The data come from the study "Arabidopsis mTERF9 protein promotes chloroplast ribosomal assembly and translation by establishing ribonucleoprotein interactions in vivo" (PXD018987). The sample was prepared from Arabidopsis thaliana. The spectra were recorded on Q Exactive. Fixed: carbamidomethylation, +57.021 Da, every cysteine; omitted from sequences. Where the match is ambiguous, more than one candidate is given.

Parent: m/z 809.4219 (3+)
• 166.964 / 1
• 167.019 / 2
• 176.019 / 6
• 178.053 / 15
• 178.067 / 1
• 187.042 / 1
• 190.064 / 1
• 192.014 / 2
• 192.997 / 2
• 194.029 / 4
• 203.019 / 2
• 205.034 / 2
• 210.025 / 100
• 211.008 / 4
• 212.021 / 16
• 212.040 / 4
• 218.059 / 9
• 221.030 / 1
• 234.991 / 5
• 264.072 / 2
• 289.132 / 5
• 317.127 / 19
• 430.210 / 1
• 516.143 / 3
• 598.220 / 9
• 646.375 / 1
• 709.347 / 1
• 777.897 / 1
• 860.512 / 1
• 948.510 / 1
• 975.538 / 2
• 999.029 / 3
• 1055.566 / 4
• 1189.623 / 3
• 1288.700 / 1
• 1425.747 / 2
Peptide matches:
1. CGVLTVEIEHVDVDTLEKLEK - 99%
Mass error: +1.2 ppm; Backbone bonds with an ion: 11 of 20; Neutral mass: 2425.244 Da
Assigned peaks: 190.064 a2; 218.059 b2; 289.132 a3; 317.127 b3; 430.210 b4; 646.375 y5; 777.897 y13 2+; 860.512 y7; 948.510 y16 2+; 975.538 y8; 999.029 y17 2+; 1055.566 y18 2+; 1189.623 y10; 1288.700 y11; 1425.747 y12